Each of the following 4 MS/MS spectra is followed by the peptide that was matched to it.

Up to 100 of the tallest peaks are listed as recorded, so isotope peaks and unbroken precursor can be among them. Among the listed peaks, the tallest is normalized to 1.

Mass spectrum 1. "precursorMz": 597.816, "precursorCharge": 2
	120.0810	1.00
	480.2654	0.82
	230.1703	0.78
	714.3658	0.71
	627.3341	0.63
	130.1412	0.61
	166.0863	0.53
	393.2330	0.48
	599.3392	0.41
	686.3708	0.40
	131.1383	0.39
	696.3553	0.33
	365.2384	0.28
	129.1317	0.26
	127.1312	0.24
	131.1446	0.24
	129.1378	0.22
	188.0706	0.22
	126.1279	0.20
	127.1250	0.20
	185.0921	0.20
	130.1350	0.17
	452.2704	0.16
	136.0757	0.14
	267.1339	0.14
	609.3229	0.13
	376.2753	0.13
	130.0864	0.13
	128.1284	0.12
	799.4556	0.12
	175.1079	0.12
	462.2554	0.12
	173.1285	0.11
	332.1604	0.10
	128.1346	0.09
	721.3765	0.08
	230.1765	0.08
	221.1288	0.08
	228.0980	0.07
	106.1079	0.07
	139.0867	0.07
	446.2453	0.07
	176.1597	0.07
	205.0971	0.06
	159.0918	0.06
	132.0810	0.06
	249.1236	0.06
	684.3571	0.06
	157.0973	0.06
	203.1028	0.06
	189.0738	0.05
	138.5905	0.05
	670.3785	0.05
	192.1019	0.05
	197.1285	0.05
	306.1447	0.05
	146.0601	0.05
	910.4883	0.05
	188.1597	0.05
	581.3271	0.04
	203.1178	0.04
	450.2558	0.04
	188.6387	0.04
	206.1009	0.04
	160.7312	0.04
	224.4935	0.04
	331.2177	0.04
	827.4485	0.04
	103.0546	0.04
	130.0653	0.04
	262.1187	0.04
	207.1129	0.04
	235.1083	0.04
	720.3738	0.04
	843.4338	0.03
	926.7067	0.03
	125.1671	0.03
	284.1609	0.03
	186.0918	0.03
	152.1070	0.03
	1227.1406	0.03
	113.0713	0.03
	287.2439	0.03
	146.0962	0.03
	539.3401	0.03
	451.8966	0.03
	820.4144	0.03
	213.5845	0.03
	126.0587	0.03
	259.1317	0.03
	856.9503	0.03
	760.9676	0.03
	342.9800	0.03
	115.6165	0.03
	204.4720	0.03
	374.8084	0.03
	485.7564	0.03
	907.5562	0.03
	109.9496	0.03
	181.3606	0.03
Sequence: [TMT6plex]-YSFSLTTF, 99%
Monoisotopic mass: 1193.6171 Da; Intensity explained: 73%; Source protein: Proteasome subunit alpha type-2 (Prosalpha2, P40301); Specificity: one end was not made by the enzyme; Order not shown by the fragments: none
Explained peaks:
m/z 120.0810: F immonium
m/z 480.2654: b(2)
m/z 230.1703: cleaved tag
m/z 714.3658: b(4)
m/z 627.3341: b(3)
m/z 130.1412: reporter
m/z 166.0863: y(1)
m/z 393.2330: b(1)
m/z 686.3708: a(4)
m/z 131.1383: reporter
m/z 696.3553: b(4)-H2O
m/z 365.2384: a(1)
m/z 129.1317: reporter
m/z 127.1312: reporter
m/z 131.1446: reporter
m/z 129.1378: reporter
m/z 126.1279: reporter
m/z 127.1250: reporter
m/z 185.0921: int(TT-H2O)
m/z 130.1350: reporter
m/z 452.2704: a(2)
m/z 136.0757: Y immonium
m/z 267.1339: y(2)
m/z 609.3229: b(3)-H2O
m/z 128.1284: reporter
m/z 799.4556: a(5)
m/z 175.1079: int(TT-CO)
m/z 462.2554: b(2)-H2O
m/z 128.1346: reporter
m/z 249.1236: y(2)-H2O
m/z 203.1028: int(TT)
m/z 910.4883: b(6)-H2O
m/z 827.4485: b(5)
m/z 207.1129: int(SF-CO)
m/z 235.1083: int(SF)

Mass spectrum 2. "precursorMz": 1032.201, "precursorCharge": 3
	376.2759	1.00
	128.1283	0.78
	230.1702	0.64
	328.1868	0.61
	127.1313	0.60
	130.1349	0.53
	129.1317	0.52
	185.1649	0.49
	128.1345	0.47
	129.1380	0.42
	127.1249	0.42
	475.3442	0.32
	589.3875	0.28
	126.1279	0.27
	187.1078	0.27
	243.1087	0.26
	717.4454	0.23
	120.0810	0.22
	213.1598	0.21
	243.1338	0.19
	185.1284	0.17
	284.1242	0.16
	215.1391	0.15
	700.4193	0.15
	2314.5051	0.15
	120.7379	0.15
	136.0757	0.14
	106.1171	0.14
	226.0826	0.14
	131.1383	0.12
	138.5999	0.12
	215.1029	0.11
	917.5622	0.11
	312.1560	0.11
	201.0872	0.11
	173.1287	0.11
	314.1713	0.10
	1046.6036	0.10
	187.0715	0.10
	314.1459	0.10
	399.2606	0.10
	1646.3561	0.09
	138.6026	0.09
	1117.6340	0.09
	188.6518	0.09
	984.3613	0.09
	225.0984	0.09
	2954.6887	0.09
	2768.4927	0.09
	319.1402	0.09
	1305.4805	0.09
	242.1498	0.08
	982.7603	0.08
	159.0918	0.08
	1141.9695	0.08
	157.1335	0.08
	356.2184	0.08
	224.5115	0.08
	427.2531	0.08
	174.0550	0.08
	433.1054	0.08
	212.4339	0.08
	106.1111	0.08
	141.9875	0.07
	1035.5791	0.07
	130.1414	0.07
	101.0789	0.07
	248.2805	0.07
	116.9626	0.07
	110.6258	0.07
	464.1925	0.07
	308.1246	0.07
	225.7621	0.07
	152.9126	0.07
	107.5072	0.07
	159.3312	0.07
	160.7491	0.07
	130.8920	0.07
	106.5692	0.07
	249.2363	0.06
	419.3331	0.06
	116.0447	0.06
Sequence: LVDVSYGGENGFNQAIELAAESLQNVK[TMT6plex], 90%
Monoisotopic mass: 3093.5821 Da; Intensity explained: 65%; Source protein: Eukaryotic peptide chain release factor subunit 1 (eRF1, Q9VPH7); Order not shown by the fragments: L1-V2, S5-A19, S22-L23
Explained peaks:
m/z 376.2759: y(1)
m/z 128.1283: reporter
m/z 230.1702: cleaved tag
m/z 328.1868: b(3)
m/z 127.1313: reporter
m/z 130.1349: reporter
m/z 129.1317: reporter
m/z 185.1649: a(2)
m/z 128.1345: reporter
m/z 129.1380: reporter
m/z 127.1249: reporter
m/z 475.3442: y(2)
m/z 589.3875: y(3)
m/z 126.1279: reporter
m/z 717.4454: y(4)
m/z 120.0810: F immonium
m/z 213.1598: b(2)
m/z 700.4193: y(4)-NH3
m/z 136.0757: Y immonium
m/z 131.1383: reporter
m/z 917.5622: y(6)
m/z 314.1713: int(VDV)
m/z 1046.6036: y(7)
m/z 314.1459: int(NQA)
m/z 399.2606: a(4)
m/z 1117.6340: y(8)
m/z 319.1402: int(NGF)
m/z 356.2184: int(IEL)
m/z 427.2531: b(4)
m/z 130.1414: reporter
m/z 308.1246: int(SYG)

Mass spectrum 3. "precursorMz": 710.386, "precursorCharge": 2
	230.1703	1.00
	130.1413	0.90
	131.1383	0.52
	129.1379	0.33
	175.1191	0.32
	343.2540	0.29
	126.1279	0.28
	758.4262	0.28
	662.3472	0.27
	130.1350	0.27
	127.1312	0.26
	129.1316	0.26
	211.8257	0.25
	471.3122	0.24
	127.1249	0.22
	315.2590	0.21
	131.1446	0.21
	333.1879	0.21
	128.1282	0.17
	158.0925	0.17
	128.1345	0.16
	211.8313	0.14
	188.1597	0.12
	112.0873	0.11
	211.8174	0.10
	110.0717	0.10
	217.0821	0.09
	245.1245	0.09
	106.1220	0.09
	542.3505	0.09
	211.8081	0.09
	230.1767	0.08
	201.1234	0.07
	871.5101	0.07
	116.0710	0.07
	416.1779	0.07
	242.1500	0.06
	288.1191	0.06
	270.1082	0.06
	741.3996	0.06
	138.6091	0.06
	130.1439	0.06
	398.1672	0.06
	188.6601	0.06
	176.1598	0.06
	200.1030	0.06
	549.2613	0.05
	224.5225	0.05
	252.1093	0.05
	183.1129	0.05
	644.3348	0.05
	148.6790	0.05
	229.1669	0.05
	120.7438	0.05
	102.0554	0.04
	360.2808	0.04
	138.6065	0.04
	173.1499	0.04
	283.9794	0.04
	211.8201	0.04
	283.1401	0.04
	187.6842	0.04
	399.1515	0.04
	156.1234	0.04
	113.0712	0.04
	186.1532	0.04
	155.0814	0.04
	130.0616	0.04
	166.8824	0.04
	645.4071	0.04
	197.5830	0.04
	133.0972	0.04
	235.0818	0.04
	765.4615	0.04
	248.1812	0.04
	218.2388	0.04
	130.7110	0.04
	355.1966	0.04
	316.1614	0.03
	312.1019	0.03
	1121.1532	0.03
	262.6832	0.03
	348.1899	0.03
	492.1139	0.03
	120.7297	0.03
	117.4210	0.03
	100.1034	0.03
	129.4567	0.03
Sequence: [TMT6plex]-IQATDLSEASR, 99%
Monoisotopic mass: 1418.7568 Da; Intensity explained: 71%; Source protein: Cofilin/actin-depolymerizing factor homolog (tsr, P45594); Specificity: one end was not made by the enzyme; Order not shown by the fragments: T4-D5, S7-E8, A9-S10
Explained peaks:
m/z 230.1703: cleaved tag
m/z 130.1413: reporter
m/z 131.1383: reporter
m/z 129.1379: reporter
m/z 175.1191: y(1)
m/z 343.2540: b(1)
m/z 126.1279: reporter
m/z 758.4262: b(5)
m/z 662.3472: y(6)
m/z 130.1350: reporter
m/z 127.1312: reporter
m/z 129.1316: reporter
m/z 471.3122: b(2)
m/z 127.1249: reporter
m/z 315.2590: a(1)
m/z 131.1446: reporter
m/z 333.1879: y(3)
m/z 128.1282: reporter
m/z 158.0925: y(1)-NH3
m/z 128.1345: reporter
m/z 112.0873: R-NH3 immonium
m/z 245.1245: y(2)-NH3
m/z 542.3505: b(3)
m/z 871.5101: b(6)
m/z 416.1779: int(QATD)
m/z 288.1191: int(ATD)
m/z 270.1082: int(ATD-H2O)
m/z 741.3996: b(5)-NH3
m/z 130.1439: reporter
m/z 549.2613: y(5)
m/z 644.3348: y(6)-H2O
m/z 102.0554: E immonium
m/z 316.1614: y(3)-NH3

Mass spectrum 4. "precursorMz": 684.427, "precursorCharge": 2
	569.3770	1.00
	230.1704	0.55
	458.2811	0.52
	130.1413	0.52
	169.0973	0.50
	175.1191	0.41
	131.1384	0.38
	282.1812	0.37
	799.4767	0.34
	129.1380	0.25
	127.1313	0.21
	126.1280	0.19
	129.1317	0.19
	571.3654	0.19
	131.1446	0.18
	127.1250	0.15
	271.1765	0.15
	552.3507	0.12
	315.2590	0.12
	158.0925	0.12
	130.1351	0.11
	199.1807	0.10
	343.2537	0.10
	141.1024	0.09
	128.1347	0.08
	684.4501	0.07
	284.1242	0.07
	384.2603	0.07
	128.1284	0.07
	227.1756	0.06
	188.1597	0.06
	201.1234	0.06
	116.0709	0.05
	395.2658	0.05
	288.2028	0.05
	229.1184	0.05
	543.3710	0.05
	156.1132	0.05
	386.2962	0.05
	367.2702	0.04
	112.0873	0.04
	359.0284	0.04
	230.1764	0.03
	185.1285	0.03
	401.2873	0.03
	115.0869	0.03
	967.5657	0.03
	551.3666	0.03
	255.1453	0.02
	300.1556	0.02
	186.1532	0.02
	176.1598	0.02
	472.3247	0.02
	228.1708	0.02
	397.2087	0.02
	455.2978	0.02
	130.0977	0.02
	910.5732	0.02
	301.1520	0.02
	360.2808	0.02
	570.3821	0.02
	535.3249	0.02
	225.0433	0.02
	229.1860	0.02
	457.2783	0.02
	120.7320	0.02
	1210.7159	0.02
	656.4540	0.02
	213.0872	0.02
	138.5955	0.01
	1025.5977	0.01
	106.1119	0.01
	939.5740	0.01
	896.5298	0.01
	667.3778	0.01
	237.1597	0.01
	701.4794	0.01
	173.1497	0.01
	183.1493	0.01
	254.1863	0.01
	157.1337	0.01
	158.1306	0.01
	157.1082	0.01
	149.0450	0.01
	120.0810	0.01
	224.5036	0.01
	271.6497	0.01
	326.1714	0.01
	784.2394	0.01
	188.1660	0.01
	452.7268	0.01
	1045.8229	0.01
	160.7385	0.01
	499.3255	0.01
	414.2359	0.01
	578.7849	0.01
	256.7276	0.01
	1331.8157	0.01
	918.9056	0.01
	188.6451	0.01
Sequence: [TMT6plex]-IDILDPALLR, 99%
Monoisotopic mass: 1366.8387 Da; Intensity explained: 89%; Source protein: 26S proteasome regulatory subunit 8 (Rpt6, O18413); Order not shown by the fragments: L4-D5
Explained peaks:
m/z 569.3770: y(5)
m/z 230.1704: cleaved tag
m/z 458.2811: b(2)
m/z 130.1413: reporter
m/z 169.0973: int(PA)
m/z 175.1191: y(1)
m/z 131.1384: reporter
m/z 282.1812: int(PAL)
m/z 799.4767: b(5)
m/z 129.1380: reporter
m/z 127.1313: reporter
m/z 126.1280: reporter
m/z 129.1317: reporter
m/z 571.3654: b(3)
m/z 131.1446: reporter
m/z 127.1250: reporter
m/z 271.1765: y(2)-NH3
m/z 552.3507: y(5)-NH3
m/z 315.2590: a(1)
m/z 158.0925: y(1)-NH3
m/z 130.1351: reporter
m/z 199.1807: int(IL-CO)
m/z 343.2537: b(1)
m/z 141.1024: int(PA-CO)
m/z 128.1347: reporter
m/z 284.1242: int(DPA)
m/z 384.2603: y(3)-NH3
m/z 128.1284: reporter
m/z 227.1756: int(IL)
m/z 201.1234: int(DI-CO)
m/z 395.2658: int(PALL)
m/z 288.2028: y(2)
m/z 229.1184: int(DI)
m/z 543.3710: a(3)
m/z 112.0873: R-NH3 immonium
m/z 185.1285: int(AL)
m/z 401.2873: y(3)
m/z 967.5657: b(7)
m/z 472.3247: y(4)
m/z 397.2087: int(LDPA)
m/z 455.2978: y(4)-NH3
m/z 910.5732: y(8)
m/z 570.3821: y(5) 13C
m/z 213.0872: int(DP)
m/z 1025.5977: y(9)
m/z 939.5740: a(7)
m/z 896.5298: b(6)
m/z 667.3778: y(6)-NH3
m/z 157.1337: int(AL-CO)
m/z 157.1082: y(1)-H2O
m/z 326.1714: int(LDP)

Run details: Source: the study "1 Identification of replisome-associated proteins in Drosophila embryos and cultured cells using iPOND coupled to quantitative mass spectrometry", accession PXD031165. Derived from Drosophila melanogaster. EdU pulse (about 10 min) or thymidine chase (30 min), formaldehyde fixation, click biotinylation, streptavidin capture; trypsin digestion, TMT10plex labelling, MudPIT LC-MS/MS on Exploris 480 (embryos) or Q Exactive HF (S2 cells), Proteome Discoverer search results. Sample details: material: whole embryos; time: 3-5 h after egg laying (post-MZT); extract: iPOND streptavidin pull-down of EdU-labelled nascent chromatin; multiplexed conditions: EdU pulse and thymidine chase replicates. Peptides were generated by digestion with trypsin. The fragments were produced by HCD.